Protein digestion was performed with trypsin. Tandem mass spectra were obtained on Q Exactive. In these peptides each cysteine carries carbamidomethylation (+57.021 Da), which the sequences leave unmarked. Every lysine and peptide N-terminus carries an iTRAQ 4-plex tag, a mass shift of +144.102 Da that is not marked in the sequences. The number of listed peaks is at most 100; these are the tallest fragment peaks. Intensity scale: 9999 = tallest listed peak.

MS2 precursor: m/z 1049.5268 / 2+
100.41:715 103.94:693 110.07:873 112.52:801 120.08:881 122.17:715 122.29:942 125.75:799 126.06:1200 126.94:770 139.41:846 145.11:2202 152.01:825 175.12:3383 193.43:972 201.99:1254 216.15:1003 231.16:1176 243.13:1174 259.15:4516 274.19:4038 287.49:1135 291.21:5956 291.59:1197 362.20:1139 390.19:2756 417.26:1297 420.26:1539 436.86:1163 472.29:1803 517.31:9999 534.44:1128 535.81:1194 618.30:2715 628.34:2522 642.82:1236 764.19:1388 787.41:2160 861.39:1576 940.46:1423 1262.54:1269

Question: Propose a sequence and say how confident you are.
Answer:
#1 NMIDAGDALIYMEPEK: almost certain, 99%

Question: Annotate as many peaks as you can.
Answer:
y1: 291.21
y2: 420.26
y3: 517.31
y6: 940.46
b1: 259.15
b2: 390.19
b4: 618.30
b7: 861.39
y1-NH3: 274.19
y4-H2O: 628.34
a1: 231.16
a2: 362.20
tag ion: 145.11

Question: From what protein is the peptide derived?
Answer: Leucine--tRNA ligase, cytoplasmic (Lars1, Q8BMJ2), residues 499 to 514.